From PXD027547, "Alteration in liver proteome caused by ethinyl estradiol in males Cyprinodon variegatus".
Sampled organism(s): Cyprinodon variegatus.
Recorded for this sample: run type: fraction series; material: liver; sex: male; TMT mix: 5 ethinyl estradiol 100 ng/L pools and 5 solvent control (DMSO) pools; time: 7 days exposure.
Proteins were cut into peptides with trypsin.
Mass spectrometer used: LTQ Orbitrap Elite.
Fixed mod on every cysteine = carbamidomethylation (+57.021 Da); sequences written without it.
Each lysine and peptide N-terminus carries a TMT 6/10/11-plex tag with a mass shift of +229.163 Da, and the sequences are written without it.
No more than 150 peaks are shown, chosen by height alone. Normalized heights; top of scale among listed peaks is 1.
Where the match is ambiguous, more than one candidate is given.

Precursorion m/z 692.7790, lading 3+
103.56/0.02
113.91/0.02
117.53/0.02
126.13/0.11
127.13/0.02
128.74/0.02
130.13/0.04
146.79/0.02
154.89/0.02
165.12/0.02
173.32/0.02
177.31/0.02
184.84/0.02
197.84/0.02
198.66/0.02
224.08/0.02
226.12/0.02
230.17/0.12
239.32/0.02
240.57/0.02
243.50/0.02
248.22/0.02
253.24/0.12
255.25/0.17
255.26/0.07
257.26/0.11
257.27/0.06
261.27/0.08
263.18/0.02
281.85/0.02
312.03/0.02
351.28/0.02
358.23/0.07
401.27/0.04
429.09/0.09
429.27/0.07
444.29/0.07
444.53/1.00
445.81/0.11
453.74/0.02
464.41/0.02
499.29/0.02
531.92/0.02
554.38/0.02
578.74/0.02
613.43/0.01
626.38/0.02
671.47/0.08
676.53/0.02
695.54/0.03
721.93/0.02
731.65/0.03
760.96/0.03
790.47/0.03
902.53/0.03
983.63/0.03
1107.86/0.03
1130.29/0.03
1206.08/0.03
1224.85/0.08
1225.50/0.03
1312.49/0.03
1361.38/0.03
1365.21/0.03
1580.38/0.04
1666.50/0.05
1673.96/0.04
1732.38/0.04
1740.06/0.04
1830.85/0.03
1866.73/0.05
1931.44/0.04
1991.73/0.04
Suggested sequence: QAPQPTPVKPVVK
Match confidence: 90%
Modifications: only the fixed ones; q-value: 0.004; Species: Cyprinodon variegatus; Measured neutral mass: 2075.315 Da
Explained peaks: y4 671.47 | y7 1224.85 | b1 358.23 | b2 429.27 | a2 401.27 | intact tag 230.17 | tag reporter 126.13 | tag reporter 127.13 | tag reporter 130.13